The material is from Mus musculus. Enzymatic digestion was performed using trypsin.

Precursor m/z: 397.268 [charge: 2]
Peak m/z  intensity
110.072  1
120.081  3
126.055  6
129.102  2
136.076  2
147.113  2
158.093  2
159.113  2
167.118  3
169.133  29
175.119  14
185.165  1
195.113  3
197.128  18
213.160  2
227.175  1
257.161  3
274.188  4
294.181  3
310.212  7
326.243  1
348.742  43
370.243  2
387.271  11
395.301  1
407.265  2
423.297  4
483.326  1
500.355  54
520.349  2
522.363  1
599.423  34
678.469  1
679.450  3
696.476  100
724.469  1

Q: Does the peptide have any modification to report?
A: Modifications to report: none.

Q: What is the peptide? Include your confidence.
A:
  PPVLLVR, probability 99%

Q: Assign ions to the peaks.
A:
m/z 175.119: y1
m/z 274.188: y2
m/z 387.271: y3
m/z 500.355: y4
m/z 599.423: y5
m/z 696.476: y6
m/z 348.742: y6++
m/z 195.113: b2
m/z 294.181: b3
m/z 407.265: b4
m/z 520.349: b5
m/z 158.093: y1-NH3
m/z 257.161: y2-NH3
m/z 370.243: y3-NH3
m/z 483.326: y4-NH3
m/z 679.450: y6-NH3
m/z 167.118: a2
m/z 169.133: internal PV-CO
m/z 185.165: internal VL-CO
m/z 197.128: internal PV
m/z 213.160: internal VL
m/z 227.175: internal LL
m/z 310.212: internal PVL
m/z 326.243: internal VLL
m/z 423.297: internal PVLL
m/z 522.363: internal PVLLV

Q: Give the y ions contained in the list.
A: y1, y2, y3, y4, y5 and y6.

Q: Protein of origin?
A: Solute carrier family 12 member 1 (Slc12a1, P55014), residues 1078 to 1084; it is shared, with other genes numbering 3.